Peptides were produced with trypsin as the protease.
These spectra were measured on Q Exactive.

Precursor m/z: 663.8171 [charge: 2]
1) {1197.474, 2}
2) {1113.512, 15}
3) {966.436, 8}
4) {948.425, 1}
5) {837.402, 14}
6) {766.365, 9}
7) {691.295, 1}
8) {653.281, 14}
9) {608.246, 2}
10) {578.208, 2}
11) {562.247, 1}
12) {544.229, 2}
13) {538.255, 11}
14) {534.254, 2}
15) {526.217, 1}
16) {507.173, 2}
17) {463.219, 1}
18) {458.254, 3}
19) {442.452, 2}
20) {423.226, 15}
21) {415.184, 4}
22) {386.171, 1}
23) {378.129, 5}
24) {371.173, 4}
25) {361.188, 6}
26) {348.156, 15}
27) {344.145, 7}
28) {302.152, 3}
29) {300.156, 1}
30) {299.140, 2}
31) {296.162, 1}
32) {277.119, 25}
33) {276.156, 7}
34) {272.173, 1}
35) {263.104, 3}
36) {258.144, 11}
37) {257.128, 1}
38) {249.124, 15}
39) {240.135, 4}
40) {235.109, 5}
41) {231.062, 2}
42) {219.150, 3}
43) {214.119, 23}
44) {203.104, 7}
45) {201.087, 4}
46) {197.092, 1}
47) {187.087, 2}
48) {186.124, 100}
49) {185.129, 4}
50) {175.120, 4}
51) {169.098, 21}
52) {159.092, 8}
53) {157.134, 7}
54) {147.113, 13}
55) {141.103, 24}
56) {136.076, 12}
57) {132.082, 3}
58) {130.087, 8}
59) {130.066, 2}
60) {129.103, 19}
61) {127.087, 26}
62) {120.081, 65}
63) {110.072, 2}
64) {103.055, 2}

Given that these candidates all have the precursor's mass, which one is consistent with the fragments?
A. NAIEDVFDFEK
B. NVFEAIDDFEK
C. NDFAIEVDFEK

Which one? B, NVFEAIDDFEK. For the b and y ions, the match counts are 4 for A, 11 for B and 5 for C.

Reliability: firm
Explained peaks: 186.124 = a2+ | 120.081 = Imm-F | 277.119 = internal FE | 214.119 = b2+ | 129.103 = y1-H2O+ | 249.124 = internal FE-CO | 348.156 = internal FEA | 1113.512 = y9+ | 423.226 = y3+ | 837.402 = y7+ | 653.281 = y5+ | 147.113 = y1+ | 538.255 = y4+ | 258.144 = y2-H2O+ | 766.365 = y6+ | 966.436 = y8+ | 130.087 = y1-NH3+ | 276.156 = y2+ | 344.145 = internal IDD | 157.134 = internal AI-CO | 361.188 = b3+ | 235.109 = internal DF-CO | 378.129 = internal DDF | 185.129 = internal AI | 415.184 = internal AIDD | 201.087 = internal EA | 263.104 = internal DF | 507.173 = internal DDFE | 231.062 = internal DD | 948.425 = y8-H2O+ | 300.156 = internal AID | 197.092 = b2-NH3+